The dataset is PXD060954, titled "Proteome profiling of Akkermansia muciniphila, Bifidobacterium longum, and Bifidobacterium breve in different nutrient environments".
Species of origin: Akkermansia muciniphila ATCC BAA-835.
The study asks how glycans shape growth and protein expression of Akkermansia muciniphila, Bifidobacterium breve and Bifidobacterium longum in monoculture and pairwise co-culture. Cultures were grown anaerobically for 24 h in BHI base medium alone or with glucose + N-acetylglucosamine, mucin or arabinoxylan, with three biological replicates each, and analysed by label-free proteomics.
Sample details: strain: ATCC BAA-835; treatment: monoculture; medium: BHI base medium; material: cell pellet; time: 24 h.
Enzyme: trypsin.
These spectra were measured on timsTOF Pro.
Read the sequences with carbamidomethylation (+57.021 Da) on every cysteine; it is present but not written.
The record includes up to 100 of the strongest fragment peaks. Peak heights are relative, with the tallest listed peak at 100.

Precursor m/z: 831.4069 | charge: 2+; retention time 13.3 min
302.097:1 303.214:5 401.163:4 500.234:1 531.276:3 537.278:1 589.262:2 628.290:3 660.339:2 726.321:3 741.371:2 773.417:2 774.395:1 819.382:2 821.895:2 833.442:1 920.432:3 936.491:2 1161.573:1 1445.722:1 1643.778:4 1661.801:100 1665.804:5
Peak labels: {"303.214": "y2", "537.278": "y8 2+", "589.262": "b5", "660.339": "y5", "726.321": "b6", "773.417": "y6", "936.491": "y7", "1445.722": "y11", "1661.801": "precursor"}
Interpretation: DTCVLHYIQNDKR, 90%
Formula: C70H112N22O23S
Share of listed intensity explained: 77%
Bond coverage: 6 of 12
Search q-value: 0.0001
Source protein: Xaa-Pro aminopeptidase (Amuc_1106, B2UR47)
Taxon: Akkermansia muciniphila
Order not fixed by the main ion series: D1-T2, C3-L5, Q9-D11, K12-R13
Probable second peptide in the scan: VDDAVGALTSSNPSEAK [z=2] - b4 401.163, b5 500.234, y5 531.276, b7 628.290, b8 741.371, y8 819.382, y9 920.432, y12 1161.573